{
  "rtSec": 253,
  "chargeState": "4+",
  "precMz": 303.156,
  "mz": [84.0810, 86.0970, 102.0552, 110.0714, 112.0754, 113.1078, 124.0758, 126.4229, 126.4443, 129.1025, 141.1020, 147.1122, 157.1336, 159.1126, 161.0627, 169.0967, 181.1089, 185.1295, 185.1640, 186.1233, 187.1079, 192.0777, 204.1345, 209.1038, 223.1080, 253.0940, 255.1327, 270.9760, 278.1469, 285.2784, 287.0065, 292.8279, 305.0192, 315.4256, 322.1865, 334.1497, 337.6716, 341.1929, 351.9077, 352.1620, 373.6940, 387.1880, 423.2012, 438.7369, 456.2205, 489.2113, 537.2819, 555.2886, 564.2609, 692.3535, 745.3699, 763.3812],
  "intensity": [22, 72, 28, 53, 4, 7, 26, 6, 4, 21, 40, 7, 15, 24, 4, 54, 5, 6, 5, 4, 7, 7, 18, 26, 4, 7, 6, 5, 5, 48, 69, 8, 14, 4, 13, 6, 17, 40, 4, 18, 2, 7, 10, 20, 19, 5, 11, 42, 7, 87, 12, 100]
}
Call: M(ox)SVIAHVDHGK - 99%
Modified residues: oxidation on M1
Formula: C51H84N16O16S
Monoisotopic mass: 1208.5972 Da
Cleavages seen: 8 of 10
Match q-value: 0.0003
Protein match: Elongation factor 2 (SMACR_00852, A0A8S9A7J5)
Protein's organism: Sordaria macrospora
Measured neutral mass: 1208.595 Da
Ion assignments: 84.0810 immonium K-NH3; 86.0970 immonium L/I; 110.0714 immonium H; 129.1025 y1-H2O+; 147.1122 y1+; 157.1336 int IA-CO; 181.1089 int AH-CO; 185.1295 int IA; 186.1233 y2-H2O+; 187.1079 y2-NH3+; 204.1345 y2+; 209.1038 int AH; 253.0940 int DH; 255.1327 y7+++; 278.1469 y5++; 292.8279 y8+++; 322.1865 int IAH; 337.6716 y6-H2O++; 341.1929 y3+; 352.1620 int HVD; 423.2012 int AHVD; 438.7369 y8++; 456.2205 y4+; 537.2819 y5-H2O+; 555.2886 y5+; 692.3535 y6+; 745.3699 y7-H2O+; 763.3812 y7+

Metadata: This one is from Sordaria macrospora. Sample details: strain: R19027 (wild type); genotype: wild type; genome: PRJNA391581; material: mycelium; time: 7 days; medium: BMM liquid medium; method: trypsin digestion, pH 8. The peptides come from proteins digested with trypsin.